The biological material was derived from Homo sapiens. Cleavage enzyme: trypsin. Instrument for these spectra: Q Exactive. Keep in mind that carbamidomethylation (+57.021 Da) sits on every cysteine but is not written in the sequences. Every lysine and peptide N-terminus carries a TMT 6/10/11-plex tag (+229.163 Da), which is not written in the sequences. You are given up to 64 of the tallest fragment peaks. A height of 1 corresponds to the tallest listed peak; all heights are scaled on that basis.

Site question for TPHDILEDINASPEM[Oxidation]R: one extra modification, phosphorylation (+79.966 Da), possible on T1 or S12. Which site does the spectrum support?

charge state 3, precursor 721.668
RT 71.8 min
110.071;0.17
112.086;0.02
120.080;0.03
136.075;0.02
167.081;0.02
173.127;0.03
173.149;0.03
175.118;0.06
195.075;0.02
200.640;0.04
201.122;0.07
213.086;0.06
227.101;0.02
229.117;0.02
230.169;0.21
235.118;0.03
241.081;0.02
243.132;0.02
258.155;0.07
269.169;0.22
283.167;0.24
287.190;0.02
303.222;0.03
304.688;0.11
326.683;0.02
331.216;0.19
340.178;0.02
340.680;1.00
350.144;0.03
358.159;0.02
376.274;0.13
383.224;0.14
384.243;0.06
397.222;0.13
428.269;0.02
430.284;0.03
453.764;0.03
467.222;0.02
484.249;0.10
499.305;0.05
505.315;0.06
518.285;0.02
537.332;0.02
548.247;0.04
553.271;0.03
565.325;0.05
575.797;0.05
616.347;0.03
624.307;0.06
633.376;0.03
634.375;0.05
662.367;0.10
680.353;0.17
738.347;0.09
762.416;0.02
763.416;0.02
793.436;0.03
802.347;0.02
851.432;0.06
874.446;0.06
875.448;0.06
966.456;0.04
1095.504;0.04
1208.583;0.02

The modified residue is S12: TPHDILEDINAS[Phospho]PEM[Oxidation]R. Placement on S12 fits b3²⁺ at 283.167, b1 at 331.216 and b4²⁺ at 340.680; placement on T1 does not.

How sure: 99%
Peaks accounted for:
ion	m/z
H immonium	110.071
R-NH3 immonium	112.086
y1	175.118
int. DI-CO	201.122
int. PE	227.101
int. DI	229.117
cleaved tag	230.169
int. PH	235.118
int. LE	243.132
y2-CH4SO	258.155
b3²⁺	283.167
a1	303.222
b1	331.216
b4²⁺	340.680
int. PHD	350.144
int. LED	358.159
b5²⁺	397.222
b2	428.269
b6²⁺	453.764
y4-CH4SO	484.249
b7²⁺	518.285
a3	537.332
y4	548.247
b3	565.325
b8²⁺	575.797
b4	680.353
b5	793.436
y7-H3PO4	802.347